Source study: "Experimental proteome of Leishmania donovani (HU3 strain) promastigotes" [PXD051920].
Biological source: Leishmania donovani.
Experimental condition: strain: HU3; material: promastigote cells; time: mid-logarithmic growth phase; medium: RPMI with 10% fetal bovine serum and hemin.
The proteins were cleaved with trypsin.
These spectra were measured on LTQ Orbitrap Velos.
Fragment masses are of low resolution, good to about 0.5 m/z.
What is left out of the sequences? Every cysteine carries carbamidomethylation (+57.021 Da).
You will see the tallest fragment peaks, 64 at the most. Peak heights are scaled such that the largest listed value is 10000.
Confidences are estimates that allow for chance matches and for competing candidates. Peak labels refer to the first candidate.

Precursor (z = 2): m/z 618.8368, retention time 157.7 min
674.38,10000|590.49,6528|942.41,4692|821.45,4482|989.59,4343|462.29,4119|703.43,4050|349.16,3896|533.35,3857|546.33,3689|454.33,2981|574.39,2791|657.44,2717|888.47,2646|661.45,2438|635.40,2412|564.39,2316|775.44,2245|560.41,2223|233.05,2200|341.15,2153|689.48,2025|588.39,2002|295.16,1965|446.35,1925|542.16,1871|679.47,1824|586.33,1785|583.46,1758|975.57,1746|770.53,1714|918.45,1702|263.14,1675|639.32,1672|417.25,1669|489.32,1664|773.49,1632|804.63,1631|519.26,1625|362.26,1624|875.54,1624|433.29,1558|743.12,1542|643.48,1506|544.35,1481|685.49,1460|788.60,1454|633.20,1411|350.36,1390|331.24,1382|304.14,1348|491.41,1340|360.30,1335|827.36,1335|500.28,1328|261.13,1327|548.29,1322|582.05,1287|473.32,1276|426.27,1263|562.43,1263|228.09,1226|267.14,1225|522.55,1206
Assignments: 349.16: y3; 462.29: y4; 533.35: y5; 703.43: y7; 875.54: y9; 263.14: b2; 362.26: b3; 775.44: b8; 888.47: b9; 975.57: b10; 331.24: y3-H2O; 586.33: y6-H2O
Candidate: DFVTAVAALSSR
Chance of being right: 0.98
Molecular formula: C54H89N15O18 | Monoisotopic mass: 1235.6510 Da | Error: +6.5 ppm | Intensity explained: 21% | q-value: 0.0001 | Observed mass: 1235.659 Da | Stretches of unproven order: D1-F2, T4-A5, V6-A7, S11-R12